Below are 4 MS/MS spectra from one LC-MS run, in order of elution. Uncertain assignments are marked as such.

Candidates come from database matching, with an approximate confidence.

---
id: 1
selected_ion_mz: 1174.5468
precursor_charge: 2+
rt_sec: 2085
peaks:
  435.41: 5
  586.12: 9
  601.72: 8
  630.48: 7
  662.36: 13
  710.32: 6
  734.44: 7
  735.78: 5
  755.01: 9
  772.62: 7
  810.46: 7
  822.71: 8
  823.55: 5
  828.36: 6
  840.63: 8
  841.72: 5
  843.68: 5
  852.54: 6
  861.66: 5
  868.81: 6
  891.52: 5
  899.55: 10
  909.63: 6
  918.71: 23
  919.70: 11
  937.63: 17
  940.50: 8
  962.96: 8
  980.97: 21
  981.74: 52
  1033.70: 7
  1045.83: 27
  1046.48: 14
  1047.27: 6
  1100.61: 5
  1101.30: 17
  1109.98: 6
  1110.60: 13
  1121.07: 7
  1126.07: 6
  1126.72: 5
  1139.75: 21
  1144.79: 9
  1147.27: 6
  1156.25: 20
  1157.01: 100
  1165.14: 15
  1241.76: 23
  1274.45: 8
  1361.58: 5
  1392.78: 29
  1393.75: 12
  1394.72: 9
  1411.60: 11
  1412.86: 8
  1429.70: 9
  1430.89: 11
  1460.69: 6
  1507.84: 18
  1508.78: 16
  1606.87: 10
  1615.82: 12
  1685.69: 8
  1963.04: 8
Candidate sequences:
  EQEPEKVDTEEDGKAEVASEK picked at isotope +1 (prob. 0.99)
Calculated monoisotopic mass: 2346.0711 Da
What each peak is:
m/z 662.36: y6
m/z 840.63: b7
m/z 841.72: b7 13C
m/z 861.66: y8
m/z 918.71: y9
m/z 919.70: y9 13C
m/z 937.63: b8-18
m/z 980.97: y18(2+)
m/z 1033.70: y10
m/z 1045.83: y19(2+)
m/z 1100.61: y20-18(2+)
m/z 1165.14: prec-18(2+)
m/z 1392.78: y13
m/z 1393.75: y13 13C
m/z 1411.60: b12-18
m/z 1429.70: b12
m/z 1507.84: y14
m/z 1508.78: y14 13C
m/z 1606.87: y15

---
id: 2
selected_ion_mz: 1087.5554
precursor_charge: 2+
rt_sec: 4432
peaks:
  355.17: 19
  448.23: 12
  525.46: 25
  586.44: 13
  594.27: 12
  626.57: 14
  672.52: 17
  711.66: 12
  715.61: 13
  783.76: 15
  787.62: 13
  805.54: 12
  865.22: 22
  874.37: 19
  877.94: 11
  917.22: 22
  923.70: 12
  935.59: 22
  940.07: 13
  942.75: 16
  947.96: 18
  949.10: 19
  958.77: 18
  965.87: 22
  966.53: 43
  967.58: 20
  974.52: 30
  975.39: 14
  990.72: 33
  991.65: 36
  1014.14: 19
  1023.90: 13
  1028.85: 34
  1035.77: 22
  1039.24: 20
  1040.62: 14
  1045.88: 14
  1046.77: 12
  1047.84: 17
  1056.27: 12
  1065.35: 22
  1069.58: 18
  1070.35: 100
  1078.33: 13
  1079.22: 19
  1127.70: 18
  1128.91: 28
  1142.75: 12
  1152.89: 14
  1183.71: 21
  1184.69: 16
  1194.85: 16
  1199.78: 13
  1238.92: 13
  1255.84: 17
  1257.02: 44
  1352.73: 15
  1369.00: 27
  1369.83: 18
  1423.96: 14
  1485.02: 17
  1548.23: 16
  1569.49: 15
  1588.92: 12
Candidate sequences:
  LKGEMMDLQ[+0.9840]HGSLFLQTPK (prob. 0.35)
  LKGEMMDLQHGSLFLQ[+0.9840]TPK (prob. 0.30)
These differ only in where the modification sits.
What each peak is (best match):
m/z 586.44: y5
m/z 805.54: b7
m/z 990.72: y9
m/z 1127.70: y10
m/z 1257.02: y11
m/z 1352.73: y12-17
m/z 1485.02: y13
m/z 1588.92: b14

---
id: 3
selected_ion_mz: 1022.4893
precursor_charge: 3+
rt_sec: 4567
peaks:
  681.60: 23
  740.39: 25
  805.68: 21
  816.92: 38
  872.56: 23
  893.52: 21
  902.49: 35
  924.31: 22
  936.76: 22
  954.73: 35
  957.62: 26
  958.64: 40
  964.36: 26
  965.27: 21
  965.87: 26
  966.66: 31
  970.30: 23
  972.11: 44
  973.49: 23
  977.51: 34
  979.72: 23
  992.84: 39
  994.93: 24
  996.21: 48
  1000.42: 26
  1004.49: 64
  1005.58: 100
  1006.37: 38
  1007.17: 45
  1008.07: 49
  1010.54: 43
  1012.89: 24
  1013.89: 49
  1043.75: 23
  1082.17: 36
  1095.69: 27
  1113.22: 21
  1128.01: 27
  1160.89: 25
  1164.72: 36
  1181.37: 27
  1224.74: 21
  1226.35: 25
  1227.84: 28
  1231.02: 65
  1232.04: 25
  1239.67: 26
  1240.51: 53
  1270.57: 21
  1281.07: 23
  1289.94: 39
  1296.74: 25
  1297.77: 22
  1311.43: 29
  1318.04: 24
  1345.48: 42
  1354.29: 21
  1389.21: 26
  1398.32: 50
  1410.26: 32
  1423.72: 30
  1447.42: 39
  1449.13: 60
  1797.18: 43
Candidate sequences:
  AVTDSINQLITM[+15.9949]CTQQAPGQKECDNALR picked at isotope +1 (prob. 0.70)
  AVTDSINQLITMCTQQAP[+15.9949]GQKECDNALR picked at isotope +1 (prob. 0.05)
These differ only in where the modification sits.
What each peak is (best match):
m/z 872.56: y16-18(2+)
m/z 893.52: y24(3+)
m/z 954.73: y17(2+)
m/z 957.62: b18-18(2+)
m/z 966.66: b18(2+)
m/z 994.93: b19(2+)
m/z 1005.58: y18(2+)
m/z 1389.21: b26(2+)

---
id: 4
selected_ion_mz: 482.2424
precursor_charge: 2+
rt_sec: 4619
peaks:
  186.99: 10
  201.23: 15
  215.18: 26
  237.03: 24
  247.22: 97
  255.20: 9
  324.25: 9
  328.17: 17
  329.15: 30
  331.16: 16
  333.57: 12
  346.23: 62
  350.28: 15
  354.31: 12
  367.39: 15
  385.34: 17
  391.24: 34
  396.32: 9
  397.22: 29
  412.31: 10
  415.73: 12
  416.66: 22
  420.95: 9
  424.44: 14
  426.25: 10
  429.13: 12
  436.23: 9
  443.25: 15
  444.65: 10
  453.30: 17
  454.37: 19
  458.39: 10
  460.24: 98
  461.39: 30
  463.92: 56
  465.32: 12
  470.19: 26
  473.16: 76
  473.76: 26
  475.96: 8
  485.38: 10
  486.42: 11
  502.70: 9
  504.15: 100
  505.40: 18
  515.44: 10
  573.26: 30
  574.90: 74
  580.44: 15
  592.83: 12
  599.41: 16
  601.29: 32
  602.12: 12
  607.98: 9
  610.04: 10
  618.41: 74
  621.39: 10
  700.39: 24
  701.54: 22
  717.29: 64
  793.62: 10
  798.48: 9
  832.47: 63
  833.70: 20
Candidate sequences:
  FDGALNVDL (prob. 0.99)
Calculated monoisotopic mass: 962.4709 Da
Error: -0.7 ppm
What each peak is:
m/z 247.22: y2
m/z 346.23: y3
m/z 391.24: b4
m/z 460.24: y4
m/z 461.39: y4 13C
m/z 473.16: prec-18(2+)
m/z 504.15: b5
m/z 573.26: y5
m/z 618.41: b6
m/z 700.39: b7-17
m/z 717.29: b7
m/z 832.47: b8

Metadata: The specimen is from Homo sapiens. The sample: strain: HUVEC; material: cells. Proteins were proteolysed with trypsin. Acquired on LTQ Orbitrap Elite with CID. MS2 resolution: low (0.5 m/z tolerance).